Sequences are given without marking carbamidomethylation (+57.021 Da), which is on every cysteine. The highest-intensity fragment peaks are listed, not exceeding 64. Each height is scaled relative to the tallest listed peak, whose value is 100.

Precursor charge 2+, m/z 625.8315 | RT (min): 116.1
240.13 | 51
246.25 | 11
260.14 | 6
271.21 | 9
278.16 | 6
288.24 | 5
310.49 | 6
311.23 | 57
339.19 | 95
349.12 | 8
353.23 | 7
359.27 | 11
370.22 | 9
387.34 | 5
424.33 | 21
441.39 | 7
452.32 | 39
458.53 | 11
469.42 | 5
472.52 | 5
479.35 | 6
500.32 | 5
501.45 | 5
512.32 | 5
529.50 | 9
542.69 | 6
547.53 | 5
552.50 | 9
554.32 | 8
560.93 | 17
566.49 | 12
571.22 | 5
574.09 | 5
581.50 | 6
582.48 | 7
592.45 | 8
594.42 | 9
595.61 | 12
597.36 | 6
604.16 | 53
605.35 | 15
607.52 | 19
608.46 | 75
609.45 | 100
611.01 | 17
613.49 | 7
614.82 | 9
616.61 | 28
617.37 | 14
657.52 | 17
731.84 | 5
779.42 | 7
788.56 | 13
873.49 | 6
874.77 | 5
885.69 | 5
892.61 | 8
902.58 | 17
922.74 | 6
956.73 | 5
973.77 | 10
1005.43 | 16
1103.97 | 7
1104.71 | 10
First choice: [+43.0058]-SFANMNALIVK
How sure: 80%
Observed mass: 1249.648 Da
Peak annotations:
240.13 | 51 [?]
246.25 | 11 [y2]
260.14 | 6 [b2-H2O]
271.21 | 9 [?]
278.16 | 6 [b2]
288.24 | 5 [?]
310.49 | 6 [?]
311.23 | 57 [?]
339.19 | 95 [?]
349.12 | 8 [b3]
353.23 | 7 [?]
359.27 | 11 [y3]
370.22 | 9 [?]
387.34 | 5 [?]
424.33 | 21 [?]
441.39 | 7 [?]
452.32 | 39 [?]
458.53 | 11 [?]
469.42 | 5 [?]
472.52 | 5 [y4]
479.35 | 6 [?]
500.32 | 5 [?]
501.45 | 5 [?]
512.32 | 5 [?]
529.50 | 9 [?]
542.69 | 6 [?]
547.53 | 5 [?]
552.50 | 9 [?]
554.32 | 8 [?]
560.93 | 17 [y10++]
566.49 | 12 [?]
571.22 | 5 [?]
574.09 | 5 [?]
581.50 | 6 [?]
582.48 | 7 [?]
592.45 | 8 [?]
594.42 | 9 [b5]
595.61 | 12 [?]
597.36 | 6 [?]
604.16 | 53 [?]
605.35 | 15 [?]
607.52 | 19 [?]
608.46 | 75 [?]
609.45 | 100 [?]
611.01 | 17 [?]
613.49 | 7 [?]
614.82 | 9 [?]
616.61 | 28 [?]
617.37 | 14 [?]
657.52 | 17 [y6]
731.84 | 5 [?]
779.42 | 7 [b7]
788.56 | 13 [y7]
873.49 | 6 [?]
874.77 | 5 [?]
885.69 | 5 [?]
892.61 | 8 [b8]
902.58 | 17 [y8]
922.74 | 6 [?]
956.73 | 5 [?]
973.77 | 10 [y9]
1005.43 | 16 [b9]
1103.97 | 7 [?]
1104.71 | 10 [b10]

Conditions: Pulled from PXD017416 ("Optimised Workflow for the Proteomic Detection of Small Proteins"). Taxonomy: Bacillus subtilis subsp. subtilis str. 168. Sample details: strain: 168 trp+; material: cells; extract: Lys-C digest; method: LTQ Orbitrap Elite, CID. Fragmentation: CID. Fragment m/z values are accurate only to about 0.5.